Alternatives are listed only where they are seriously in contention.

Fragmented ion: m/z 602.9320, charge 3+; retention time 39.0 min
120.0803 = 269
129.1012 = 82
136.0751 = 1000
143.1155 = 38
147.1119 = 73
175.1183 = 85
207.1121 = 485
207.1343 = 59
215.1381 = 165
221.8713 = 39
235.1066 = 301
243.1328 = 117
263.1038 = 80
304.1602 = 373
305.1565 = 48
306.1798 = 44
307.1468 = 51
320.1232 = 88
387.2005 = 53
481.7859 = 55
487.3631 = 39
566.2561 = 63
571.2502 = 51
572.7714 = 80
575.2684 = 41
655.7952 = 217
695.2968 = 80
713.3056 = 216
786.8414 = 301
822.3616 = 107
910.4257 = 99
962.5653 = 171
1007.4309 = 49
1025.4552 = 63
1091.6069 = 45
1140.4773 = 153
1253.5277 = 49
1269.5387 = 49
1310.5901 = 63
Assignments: imm F at 120.0803 | imm Y at 136.0751 | y1+ at 175.1183 | a2+ at 207.1121 | b2+ at 235.1066 | int. FD at 263.1038 | y2+ at 304.1602 | int. FDG at 320.1232 | y4+ at 566.2561 | y11++ at 655.7952 | y5+ at 695.2968 | y12++ at 713.3056 | y13++ at 786.8414 | y14++ at 822.3616 | y7+ at 910.4257 | y8-H2O+ at 1007.4309 | y8+ at 1025.4552 | y9+ at 1140.4773 | y11+ at 1310.5901
Plausible peptides:
* YAFDGLDDSKEFDER (prob. 0.99)
Mods: none; Formula: C79H111N19O30; Theoretical neutral mass: 1805.7744 Da; Precursor mass error: -0.1 ppm; Intensity explained: 75%; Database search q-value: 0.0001; Source protein: CUB domain-containing protein (CELE_R10H10.3, Q21916); Precursor neutral mass: 1805.774 Da; Order taken from the database: G5-L6, S9-K10, F12-D13

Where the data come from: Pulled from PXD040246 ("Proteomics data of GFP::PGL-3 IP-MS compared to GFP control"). Origin (species): Caenorhabditis elegans. Enzymatic digestion was performed using trypsin. Run on Orbitrap Exploris 480, fragmented with HCD.